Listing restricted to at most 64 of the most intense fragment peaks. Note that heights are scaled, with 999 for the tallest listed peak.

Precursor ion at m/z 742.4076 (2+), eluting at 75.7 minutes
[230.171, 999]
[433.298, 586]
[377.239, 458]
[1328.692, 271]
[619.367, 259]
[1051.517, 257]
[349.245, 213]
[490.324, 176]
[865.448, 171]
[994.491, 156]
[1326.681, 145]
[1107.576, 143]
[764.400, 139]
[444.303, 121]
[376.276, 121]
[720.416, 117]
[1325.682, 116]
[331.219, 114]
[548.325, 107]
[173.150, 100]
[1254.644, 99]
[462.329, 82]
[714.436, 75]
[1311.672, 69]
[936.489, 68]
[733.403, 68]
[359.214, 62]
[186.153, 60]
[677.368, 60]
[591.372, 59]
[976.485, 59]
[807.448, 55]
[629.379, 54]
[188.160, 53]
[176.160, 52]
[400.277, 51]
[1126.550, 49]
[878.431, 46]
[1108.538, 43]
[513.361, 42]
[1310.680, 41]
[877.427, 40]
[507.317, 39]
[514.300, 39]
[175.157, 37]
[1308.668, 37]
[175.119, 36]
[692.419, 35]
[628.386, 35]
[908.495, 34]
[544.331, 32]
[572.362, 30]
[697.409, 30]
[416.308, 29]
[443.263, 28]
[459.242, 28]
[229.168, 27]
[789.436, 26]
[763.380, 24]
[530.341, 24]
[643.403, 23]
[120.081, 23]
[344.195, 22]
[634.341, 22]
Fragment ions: 120.081 -> Imm-F; 230.171 -> tag ion; 349.245 -> a1; 376.276 -> y1; 377.239 -> b1; 433.298 -> y2; 462.329 -> a2; 490.324 -> b2; 548.325 -> y3; 591.372 -> a3; 619.367 -> b3; 677.368 -> y4; 692.419 -> a4; 720.416 -> b4; 733.403 -> parent-H2O²⁺; 764.400 -> y5; 789.436 -> b5-H2O; 807.448 -> b5; 865.448 -> y6; 908.495 -> a6; 936.489 -> b6; 976.485 -> y7-H2O; 994.491 -> y7; 1051.517 -> b7; 1107.576 -> y8; 1108.538 -> b8
Call: [TMT6plex]-FIETSEDGK[TMT6plex]
Posterior probability: 99%
Modified residues: a TMT 6/10/11-plex tag on the N-terminus and a TMT 6/10/11-plex tag on K9
Precursor mass error: +2.3 ppm
Intensity explained: 67%
Protein's organism: Saccharomyces cerevisiae
Residues the ladder does not order: none

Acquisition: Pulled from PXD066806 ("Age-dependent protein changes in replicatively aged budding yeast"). The origin of the sample is Saccharomyces cerevisiae. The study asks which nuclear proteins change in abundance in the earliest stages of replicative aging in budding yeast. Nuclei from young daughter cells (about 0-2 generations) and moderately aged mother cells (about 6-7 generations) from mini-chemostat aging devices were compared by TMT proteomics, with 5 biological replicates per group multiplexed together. Experimental condition: strain: BY4743 (diploid); material: isolated nuclei. Enzyme used for proteolysis: trypsin. Acquisition was done on Q Exactive.